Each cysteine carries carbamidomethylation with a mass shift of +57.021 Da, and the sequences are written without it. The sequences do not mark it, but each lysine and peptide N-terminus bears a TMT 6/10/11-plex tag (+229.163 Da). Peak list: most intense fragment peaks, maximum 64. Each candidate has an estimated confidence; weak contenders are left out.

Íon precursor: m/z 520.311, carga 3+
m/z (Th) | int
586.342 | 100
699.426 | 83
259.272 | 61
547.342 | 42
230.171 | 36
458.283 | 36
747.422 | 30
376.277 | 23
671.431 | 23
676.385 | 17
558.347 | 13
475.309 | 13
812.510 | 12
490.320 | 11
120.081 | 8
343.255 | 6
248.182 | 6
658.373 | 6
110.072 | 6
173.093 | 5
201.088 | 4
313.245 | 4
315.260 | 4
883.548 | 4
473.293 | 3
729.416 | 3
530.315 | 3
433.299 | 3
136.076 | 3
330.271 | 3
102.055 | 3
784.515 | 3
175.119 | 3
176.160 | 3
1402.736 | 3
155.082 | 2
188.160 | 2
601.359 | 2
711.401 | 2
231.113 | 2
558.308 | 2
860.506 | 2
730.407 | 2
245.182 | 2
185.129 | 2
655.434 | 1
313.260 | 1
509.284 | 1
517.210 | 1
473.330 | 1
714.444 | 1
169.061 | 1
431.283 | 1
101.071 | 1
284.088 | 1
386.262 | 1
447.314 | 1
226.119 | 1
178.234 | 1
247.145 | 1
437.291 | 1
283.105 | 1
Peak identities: y1 (376.277) | y2 (490.320) | y3 (547.342) | y4 (676.385) | y5 (747.422) | y6 (860.506) | b1 (343.255) | b2 (458.283) | b3 (586.342) | b4 (699.426) | b5 (812.510) | b6 (883.548) | y2-NH3 (473.293) | y3-NH3 (530.315) | y4-H2O (658.373) | y5-H2O (729.416) | a1 (315.260) | a3 (558.347) | a4 (671.431) | a5 (784.515) | internal-AE-CO (173.093) | internal-IA (185.129) | internal-AE (201.088) | Q immonium (101.071) | E immonium (102.055) | tag ion (230.171)
Plausible peptides:
1. IDQLIAEGNK (0.99)
PTMs: only the fixed ones
Chemical formula: C63[13C]8H121N15[15N]2O21
Monoisotopic mass: 1557.9132 Da
Explained intensity: 76%
Bonds covered: 9 of 9
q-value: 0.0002
Protein: UPF0053 protein YhdP (yhdP, O07585)
Protein positions: 34-43
Precursor neutral mass: 1557.911 Da
Order not shown by the fragments: none

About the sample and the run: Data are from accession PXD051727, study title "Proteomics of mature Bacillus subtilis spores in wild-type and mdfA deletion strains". Material from Bacillus subtilis PY79 was analysed. Experimental condition: strain: PY79; material: mature spores; extract: high pH reversed-phase peptide fraction; fraction: 4. Proteins were digested with trypsin. Source instrument: Orbitrap Fusion.